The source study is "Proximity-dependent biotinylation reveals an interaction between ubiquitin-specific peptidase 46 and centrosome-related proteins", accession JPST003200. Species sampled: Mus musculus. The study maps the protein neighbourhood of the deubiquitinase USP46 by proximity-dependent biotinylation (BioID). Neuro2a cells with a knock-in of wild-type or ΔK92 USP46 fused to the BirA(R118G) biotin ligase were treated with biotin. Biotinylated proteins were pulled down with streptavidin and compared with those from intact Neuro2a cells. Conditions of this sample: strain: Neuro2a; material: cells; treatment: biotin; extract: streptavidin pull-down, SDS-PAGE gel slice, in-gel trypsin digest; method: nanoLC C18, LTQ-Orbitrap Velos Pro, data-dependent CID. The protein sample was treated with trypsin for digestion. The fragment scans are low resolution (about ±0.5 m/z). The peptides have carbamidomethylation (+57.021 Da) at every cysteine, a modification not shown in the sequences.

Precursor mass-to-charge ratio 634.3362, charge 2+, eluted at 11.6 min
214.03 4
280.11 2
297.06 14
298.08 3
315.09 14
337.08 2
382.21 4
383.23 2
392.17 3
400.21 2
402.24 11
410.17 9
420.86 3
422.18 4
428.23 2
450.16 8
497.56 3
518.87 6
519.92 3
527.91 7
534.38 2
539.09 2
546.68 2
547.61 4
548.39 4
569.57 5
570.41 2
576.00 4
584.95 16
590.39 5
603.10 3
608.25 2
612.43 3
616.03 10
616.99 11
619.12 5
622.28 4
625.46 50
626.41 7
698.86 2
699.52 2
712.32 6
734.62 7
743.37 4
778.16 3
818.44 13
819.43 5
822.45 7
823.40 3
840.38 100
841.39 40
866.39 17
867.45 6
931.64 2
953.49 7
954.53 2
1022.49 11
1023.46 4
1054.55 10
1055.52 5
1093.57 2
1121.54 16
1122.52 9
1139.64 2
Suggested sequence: VNTIPGFDGVVK + a sodium ion in place of a proton (+21.982 Da) (site open) (0.90)
Source protein: Propionyl-CoA carboxylase alpha chain, mitochondrial (Pcca, Q91ZA3)
Position in protein: 185-196
What each peak is: 214.03 -> b2; 297.06 -> b3-H2O; 315.09 -> b3; 400.21 -> a4; 402.24 -> y4; 410.17 -> b4-H2O; 420.86 -> y8 2+; 428.23 -> b4; 527.91 -> y10 2+; 584.95 -> y11 2+; 625.46 -> parent-H2O 2+; 712.32 -> b7-NH3; 743.37 -> y7; 822.45 -> y8-H2O; 840.38 -> y8; 841.39 -> y8 13C; 866.39 -> b8; 867.45 -> b8 13C; 953.49 -> y9; 954.53 -> y9 13C; 1022.49 -> b10; 1023.46 -> b10 13C; 1054.55 -> y10; 1055.52 -> y10 13C; 1121.54 -> b11; 1122.52 -> b11 13C